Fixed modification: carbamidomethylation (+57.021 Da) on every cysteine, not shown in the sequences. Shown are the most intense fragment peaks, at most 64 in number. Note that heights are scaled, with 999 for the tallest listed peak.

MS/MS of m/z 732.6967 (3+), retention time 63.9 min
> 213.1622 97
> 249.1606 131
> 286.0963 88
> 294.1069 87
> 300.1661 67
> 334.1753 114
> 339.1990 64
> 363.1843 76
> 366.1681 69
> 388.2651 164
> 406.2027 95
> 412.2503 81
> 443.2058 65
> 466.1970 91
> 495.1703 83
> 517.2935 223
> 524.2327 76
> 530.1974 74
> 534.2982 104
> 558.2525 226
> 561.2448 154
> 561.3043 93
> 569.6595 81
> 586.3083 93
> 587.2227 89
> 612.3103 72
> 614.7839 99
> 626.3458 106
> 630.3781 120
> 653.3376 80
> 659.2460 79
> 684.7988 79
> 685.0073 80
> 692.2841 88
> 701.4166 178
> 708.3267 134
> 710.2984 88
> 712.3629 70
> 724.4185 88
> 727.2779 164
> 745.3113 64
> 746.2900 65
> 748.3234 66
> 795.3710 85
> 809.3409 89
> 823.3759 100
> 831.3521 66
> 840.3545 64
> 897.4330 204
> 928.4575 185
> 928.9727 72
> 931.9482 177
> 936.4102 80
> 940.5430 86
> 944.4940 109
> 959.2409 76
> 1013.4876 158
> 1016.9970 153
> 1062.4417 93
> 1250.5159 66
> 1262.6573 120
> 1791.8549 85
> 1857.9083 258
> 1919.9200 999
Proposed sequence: YIGASSM[+15.9949]HASQFAQALELQK, 90%
Molecular formula: C96H150N26O31S; Share of listed intensity explained: 34%; Bond coverage: 8 of 19; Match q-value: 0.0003; Protein: 1-deoxyxylulose-5-phosphate synthase YajO (yajO, P77735); Protein's organism: Escherichia coli; Measured neutral mass: 2195.068 Da
Peak annotations:
> 213.1622 97 <n/a>
> 249.1606 131 <a2>
> 286.0963 88 <n/a>
> 294.1069 87 <n/a>
> 300.1661 67 <n/a>
> 334.1753 114 <b3>
> 339.1990 64 <n/a>
> 363.1843 76 <n/a>
> 366.1681 69 <n/a>
> 388.2651 164 <n/a>
> 406.2027 95 <n/a>
> 412.2503 81 <n/a>
> 443.2058 65 <n/a>
> 466.1970 91 <n/a>
> 495.1703 83 <n/a>
> 517.2935 223 <y4>
> 524.2327 76 <n/a>
> 530.1974 74 <n/a>
> 534.2982 104 <n/a>
> 558.2525 226 <n/a>
> 561.2448 154 <n/a>
> 561.3043 93 <n/a>
> 569.6595 81 <n/a>
> 586.3083 93 <n/a>
> 587.2227 89 <n/a>
> 612.3103 72 <n/a>
> 614.7839 99 <n/a>
> 626.3458 106 <n/a>
> 630.3781 120 <y5>
> 653.3376 80 <n/a>
> 659.2460 79 <n/a>
> 684.7988 79 <n/a>
> 685.0073 80 <n/a>
> 692.2841 88 <n/a>
> 701.4166 178 <y6>
> 708.3267 134 <n/a>
> 710.2984 88 <n/a>
> 712.3629 70 <n/a>
> 724.4185 88 <n/a>
> 727.2779 164 <n/a>
> 745.3113 64 <n/a>
> 746.2900 65 <n/a>
> 748.3234 66 <b14^2>
> 795.3710 85 <n/a>
> 809.3409 89 <n/a>
> 823.3759 100 <n/a>
> 831.3521 66 <n/a>
> 840.3545 64 <n/a>
> 897.4330 204 <n/a>
> 928.4575 185 <n/a>
> 928.9727 72 <n/a>
> 931.9482 177 <y17^2>
> 936.4102 80 <n/a>
> 940.5430 86 <n/a>
> 944.4940 109 <n/a>
> 959.2409 76 <n/a>
> 1013.4876 158 <n/a>
> 1016.9970 153 <y19^2>
> 1062.4417 93 <n/a>
> 1250.5159 66 <n/a>
> 1262.6573 120 <y11>
> 1791.8549 85 <y16>
> 1857.9083 258 <b18-64>
> 1919.9200 999 <y18>

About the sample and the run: The sample was taken from Escherichia coli. The sample: run type: fraction series; extract: tryptic digest, SCX StageTip fractionation; fraction: SCX fraction 1. Protein digestion was performed with trypsin. Measured on timsTOF Pro.